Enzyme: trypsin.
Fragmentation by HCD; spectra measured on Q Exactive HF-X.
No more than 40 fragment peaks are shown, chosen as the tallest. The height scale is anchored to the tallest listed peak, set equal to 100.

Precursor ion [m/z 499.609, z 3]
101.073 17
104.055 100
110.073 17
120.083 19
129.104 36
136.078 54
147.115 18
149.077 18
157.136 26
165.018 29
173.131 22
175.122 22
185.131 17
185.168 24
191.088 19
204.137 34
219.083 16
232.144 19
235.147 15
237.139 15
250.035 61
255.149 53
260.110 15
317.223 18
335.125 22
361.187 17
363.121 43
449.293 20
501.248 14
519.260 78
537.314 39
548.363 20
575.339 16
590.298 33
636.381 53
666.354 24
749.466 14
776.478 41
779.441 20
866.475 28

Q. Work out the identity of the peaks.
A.
- imm(M), 104.055
- imm(H), 110.073
- y1, 175.122
- a2, 185.168
- y2, 232.144
- internal MAG, 260.110
- y3, 361.187
- b4, 449.293
- y5-H2O, 501.248
- y5, 519.260
- b5, 548.363
- y6, 590.298
- b7, 776.478

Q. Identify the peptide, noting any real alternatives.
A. VIVHVIDMAGTEGR (99%)

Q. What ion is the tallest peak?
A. The signal at m/z 104.055 is annotated imm(M): the immonium ion of methionine.

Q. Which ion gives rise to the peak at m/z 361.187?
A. Assignment for m/z 361.187: y3, i.e. the last 3 residues (EGR), charge 1+.

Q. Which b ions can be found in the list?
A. b4, b5 and b7.